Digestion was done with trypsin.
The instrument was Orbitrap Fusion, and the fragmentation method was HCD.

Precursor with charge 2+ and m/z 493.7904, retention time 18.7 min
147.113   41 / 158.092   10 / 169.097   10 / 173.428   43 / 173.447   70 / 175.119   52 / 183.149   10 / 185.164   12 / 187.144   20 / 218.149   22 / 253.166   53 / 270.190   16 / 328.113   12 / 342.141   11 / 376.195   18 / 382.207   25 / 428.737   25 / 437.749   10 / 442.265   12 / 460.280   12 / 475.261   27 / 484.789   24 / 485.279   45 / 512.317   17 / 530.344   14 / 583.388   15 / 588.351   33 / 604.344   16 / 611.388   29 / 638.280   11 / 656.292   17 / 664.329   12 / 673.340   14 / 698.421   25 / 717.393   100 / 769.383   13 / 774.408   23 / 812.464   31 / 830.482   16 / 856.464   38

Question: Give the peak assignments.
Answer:
175.119 y1+
376.195 y3+
475.261 y4+
588.351 y5+
717.393 y6+
270.190 b2+
512.317 b4+
611.388 b5+
698.421 b6+
812.464 b7+
158.092 y1-NH3+
856.464 y7-NH3+
428.737 y7-NH3++
253.166 b2-NH3+
382.207 b3-NH3+
484.789 precursor-H2O++
485.279 precursor-NH3++

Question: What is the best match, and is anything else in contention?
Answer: IRELVSNR
Confidence: 99%

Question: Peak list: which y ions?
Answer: y1, y3, y4, y5 and y6.

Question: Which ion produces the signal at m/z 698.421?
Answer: The ion at m/z 698.421 is b6+, corresponding to the first 6 residues (IRELVS), charge 1+.